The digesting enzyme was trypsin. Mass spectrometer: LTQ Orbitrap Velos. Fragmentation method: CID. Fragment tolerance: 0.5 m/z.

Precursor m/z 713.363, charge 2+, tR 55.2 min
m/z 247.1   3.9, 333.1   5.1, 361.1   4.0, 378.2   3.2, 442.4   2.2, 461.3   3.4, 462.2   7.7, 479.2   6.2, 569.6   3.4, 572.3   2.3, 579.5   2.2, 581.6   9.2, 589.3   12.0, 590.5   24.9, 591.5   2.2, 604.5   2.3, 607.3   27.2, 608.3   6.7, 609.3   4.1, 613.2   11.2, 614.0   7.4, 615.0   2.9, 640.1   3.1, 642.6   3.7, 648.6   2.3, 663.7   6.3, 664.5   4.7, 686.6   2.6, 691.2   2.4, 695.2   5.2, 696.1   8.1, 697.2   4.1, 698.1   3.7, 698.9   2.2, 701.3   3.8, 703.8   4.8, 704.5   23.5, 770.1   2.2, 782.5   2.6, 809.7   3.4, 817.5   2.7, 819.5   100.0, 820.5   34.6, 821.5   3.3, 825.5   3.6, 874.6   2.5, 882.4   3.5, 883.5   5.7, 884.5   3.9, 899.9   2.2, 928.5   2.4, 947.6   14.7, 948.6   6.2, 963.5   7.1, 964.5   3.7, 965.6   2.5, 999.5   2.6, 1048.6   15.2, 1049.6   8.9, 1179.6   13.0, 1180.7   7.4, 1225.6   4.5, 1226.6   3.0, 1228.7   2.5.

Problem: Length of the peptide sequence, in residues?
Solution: 12 amino acid residues.

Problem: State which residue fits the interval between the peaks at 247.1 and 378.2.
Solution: Gap of 131.1 observed, consistent with residue mass 131.0 for methionine (M).

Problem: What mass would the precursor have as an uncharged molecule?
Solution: Taking the proton mass 1.00728 off the m/z and then multiplying by 2 gives 1424.711 Da.

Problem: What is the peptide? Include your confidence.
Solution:
* FVMTQPLFEASR (very strong)

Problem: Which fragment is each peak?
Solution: y7 819.5, y7 isotope 820.5, b5 607.3, y10^2 590.5, precursor-H2O^2 704.5, y9 1048.6, y8 947.6, y10 1179.6, b5-H2O 589.3, y10-H2O^2 581.6, y9 isotope 1049.6, y4 462.2, y10 isotope 1180.7, b5 isotope 608.3, b4 479.2, y8 isotope 948.6, y3 333.1, y5 609.3, b2 247.1, b8 964.5, b4-H2O 461.3, b3 378.2, b7 817.5, b8 isotope 965.6

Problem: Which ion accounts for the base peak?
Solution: It is y7 at m/z 819.5: the last 7 residues (PLFEASR), charge 1+.

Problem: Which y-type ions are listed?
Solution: y3, y4, y5, y7, y8, y9 and y10.

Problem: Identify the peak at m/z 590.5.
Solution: m/z 590.5 is due to y10^2, that is, the last 10 residues (MTQPLFEASR), charge 2+.